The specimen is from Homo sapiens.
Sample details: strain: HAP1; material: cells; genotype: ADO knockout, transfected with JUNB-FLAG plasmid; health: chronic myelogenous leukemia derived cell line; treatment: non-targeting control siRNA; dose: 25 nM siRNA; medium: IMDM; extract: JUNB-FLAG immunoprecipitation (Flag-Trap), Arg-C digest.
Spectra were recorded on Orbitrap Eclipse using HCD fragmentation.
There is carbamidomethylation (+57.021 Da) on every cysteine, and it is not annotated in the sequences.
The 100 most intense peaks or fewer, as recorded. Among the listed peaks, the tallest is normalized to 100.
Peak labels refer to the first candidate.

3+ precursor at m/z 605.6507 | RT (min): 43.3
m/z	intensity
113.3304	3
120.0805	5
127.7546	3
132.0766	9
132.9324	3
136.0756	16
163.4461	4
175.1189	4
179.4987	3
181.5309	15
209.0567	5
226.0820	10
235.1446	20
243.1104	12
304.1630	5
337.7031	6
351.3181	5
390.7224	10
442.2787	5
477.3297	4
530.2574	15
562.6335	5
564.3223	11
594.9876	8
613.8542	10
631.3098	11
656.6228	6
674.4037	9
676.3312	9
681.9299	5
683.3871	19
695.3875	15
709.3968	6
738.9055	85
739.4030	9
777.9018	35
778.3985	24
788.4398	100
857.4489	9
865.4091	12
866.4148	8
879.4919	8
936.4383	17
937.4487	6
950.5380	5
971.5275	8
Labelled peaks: 120.08 -> immonium F, 175.12 -> y1, 304.16 -> y2, 390.72 -> b7²⁺, 530.26 -> y4, 631.31 -> y5, 683.39 -> b6, 865.41 -> y7, 866.41 -> y7 M+1, 879.49 -> b8, 936.44 -> y8, 937.45 -> y8 M+1, 950.54 -> b9
Top candidate: LRQGDLPVASFTPEER (confidence 99%)
Monoisotopic mass: 1813.9323 Da; Error: -1.1 ppm; Explained intensity: 21%; Bonds covered: 8 of 15; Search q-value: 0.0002; Source protein: EPM2A-interacting protein 1 (EPM2AIP1, Q7L775); Protein positions: 81-96; Protein's organism: Homo sapiens